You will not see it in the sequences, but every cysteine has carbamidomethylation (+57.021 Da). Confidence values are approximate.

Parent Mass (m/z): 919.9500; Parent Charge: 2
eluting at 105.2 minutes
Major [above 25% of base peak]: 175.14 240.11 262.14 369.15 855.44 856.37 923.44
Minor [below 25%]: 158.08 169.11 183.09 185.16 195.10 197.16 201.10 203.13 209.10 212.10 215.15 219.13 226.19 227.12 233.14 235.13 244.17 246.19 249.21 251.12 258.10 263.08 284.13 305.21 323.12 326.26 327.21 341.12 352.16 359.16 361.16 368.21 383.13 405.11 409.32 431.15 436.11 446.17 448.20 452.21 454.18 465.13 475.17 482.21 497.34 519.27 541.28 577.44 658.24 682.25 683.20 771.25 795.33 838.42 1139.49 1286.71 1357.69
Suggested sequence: [Gln->pyro-Glu]-QQEIAFTDKLYAADSR 0.99
Modified residues: cyclisation to pyroglutamate on the N-terminus; Elemental formula: C81H123N21O28; Theoretical neutral mass: 1837.8846 Da; Precursor error: +0.4 ppm; Bond coverage: 11 of 15; Protein: Histidine-binding periplasmic protein (hisJ, P0AEU2); Residues: 100-115; Measured neutral mass: 1837.885 Da; Order not fixed by the main ion series: Q1-Q2, T7-D8, L10-Y11, A13-D14
Fragment matches: y1 +R at 175.14; y2 +S at 262.14; y4 +AD at 448.20; y5 +A at 519.27; y7 +LY at 795.33; y8 +K at 923.44; y10 +TD at 1139.49; y11 +F at 1286.71; y12 +A at 1357.69; b2 +[Gln->pyro-Glu]-QQ at 240.11; b3 +E at 369.15; b4 +I at 482.21; y1-NH3 at 158.08; y2-H2O at 244.17; y3-H2O at 359.16; y4-NH3 at 431.15; y15-H2O(2+) at 855.44; b3-NH3 at 352.16; b4-NH3 at 465.13; a2 at 212.10; a3 at 341.12; a4 at 454.18; y6 or b6-H2O at 682.25

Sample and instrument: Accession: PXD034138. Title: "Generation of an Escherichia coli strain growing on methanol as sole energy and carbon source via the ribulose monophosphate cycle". Source organism: Escherichia coli. The study compares the proteome of an ancestral methanol-dependent Escherichia coli strain (BW25113 ΔfrmA ΔtpiA expressing mdh, hps and phi) grown on methanol plus pyruvate with that of an evolved synthetic methylotroph grown on methanol alone. Five biological replicate cultures per strain were harvested at mid-exponential phase and analysed by label-free proteomics. Conditions of this sample: material: cells. Proteins were subjected to digestion with trypsin. MS instrument: Orbitrap Fusion Lumos. The fragment scans are low resolution (about ±0.5 m/z).